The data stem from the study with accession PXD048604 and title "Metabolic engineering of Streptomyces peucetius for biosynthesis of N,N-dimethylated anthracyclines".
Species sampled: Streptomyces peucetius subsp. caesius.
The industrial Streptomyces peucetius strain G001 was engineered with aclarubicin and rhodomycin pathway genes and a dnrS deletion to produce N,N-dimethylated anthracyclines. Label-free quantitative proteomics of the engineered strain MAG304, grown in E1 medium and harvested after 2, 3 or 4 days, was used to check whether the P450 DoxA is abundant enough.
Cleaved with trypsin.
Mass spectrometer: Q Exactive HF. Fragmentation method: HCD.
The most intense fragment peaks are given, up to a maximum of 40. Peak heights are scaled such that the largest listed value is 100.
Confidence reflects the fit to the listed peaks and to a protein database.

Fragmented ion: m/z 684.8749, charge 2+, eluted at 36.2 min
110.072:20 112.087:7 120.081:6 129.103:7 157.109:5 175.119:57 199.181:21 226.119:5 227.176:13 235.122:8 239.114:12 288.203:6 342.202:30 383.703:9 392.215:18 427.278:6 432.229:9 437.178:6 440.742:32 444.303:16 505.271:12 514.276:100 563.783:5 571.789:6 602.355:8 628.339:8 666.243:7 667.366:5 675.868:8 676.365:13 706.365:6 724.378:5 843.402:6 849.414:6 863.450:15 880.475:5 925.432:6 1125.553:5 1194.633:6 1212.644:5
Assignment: ILDFPHSDLRR
Match confidence: 0.99
Runners-up: none close
Modified residues: none
Intensity explained: 81%
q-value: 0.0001
Observed mass: 1367.735 Da
Fragment annotation: 514.276 [y8++]; 175.119 [y1]; 440.742 [y7++]; 342.202 [b3]; 199.181 [a2]; 110.072 [imm(H)]; 392.215 [y6++]; 444.303 [y3]; 863.450 [y7-NH3]; 676.365 [p-NH3++]; 227.176 [b2]; 505.271 [y8-H2O++]; 383.703 [y6-NH3++]; 432.229 [y7-NH3++]; 675.868 [p-H2O++]; 112.087 [imm(R-NH3)]; 120.081 [imm(F)]; 427.278 [y3-NH3]; 571.789 [y9++]; 1194.633 [b10]; 706.365 [internal PHSDLR]; 437.178 [internal PHSD]; 880.475 [y7]; 1125.553 [y9-NH3]; 157.109 [y1-H2O]